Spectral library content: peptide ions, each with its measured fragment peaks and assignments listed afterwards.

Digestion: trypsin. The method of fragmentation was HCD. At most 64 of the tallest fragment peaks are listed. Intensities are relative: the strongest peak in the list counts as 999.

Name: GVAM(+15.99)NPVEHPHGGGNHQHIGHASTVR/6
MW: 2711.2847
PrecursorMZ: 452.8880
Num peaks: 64
195.0903 131
196.0599 103
197.1281 167 int. PV
198.0870 100
199.1800 70
201.1225 68 int. TV
202.0531 259
207.1261 219 int. HP-CO
212.1025 86 int. NP
217.0636 129
217.1089 90
219.0797 313 int. AM(+15.99)
221.1032 502
223.1550 232 int. HI-CO
228.1340 142 b(3)
235.1191 713 int. HP
239.1148 101 int. EH-CO
241.1289 69
248.1149 104
249.0980 598 int. EH-H2O
250.0812 97
251.1501 116 int. HI
257.1602 90 y(2)-NH3
262.0845 96 int. M(+15.99)N
266.1243 181 int. HQ
267.1078 442 int. EH
269.1237 198
274.1871 88 y(2)
277.1179 251
326.1707 113 int. PVE
333.1223 120 int. AM(+15.99)N
335.6845 210 y(6)^2
354.1696 94
364.1973 94 y(7)^2
366.1785 151 int. VEH
375.2346 135 y(3)
394.1720 72
395.1758 79
420.7388 94 y(8)^2
423.1706 103
440.2006 101
447.7068 75
461.7043 95
462.2667 559 y(4)
489.2691 180 y(9)^2
533.3039 620 y(5)
544.7887 96 y(10)-NH3^2
551.2320 86
555.6060 170 y(16)^3
556.2728 128
558.9348 87
559.2682 144
657.2886 74
670.3690 224 y(6)
688.2908 130
727.3844 999 y(7)
755.8628 108 y(15)-NH3^2
764.3790 245 y(15)^2
785.3448 114
832.9031 111 y(16)^2
840.4686 393 y(8)
881.4377 94 y(17)^2
977.5264 294 y(9)
1105.5840 81 y(10)
Conf.: almost certain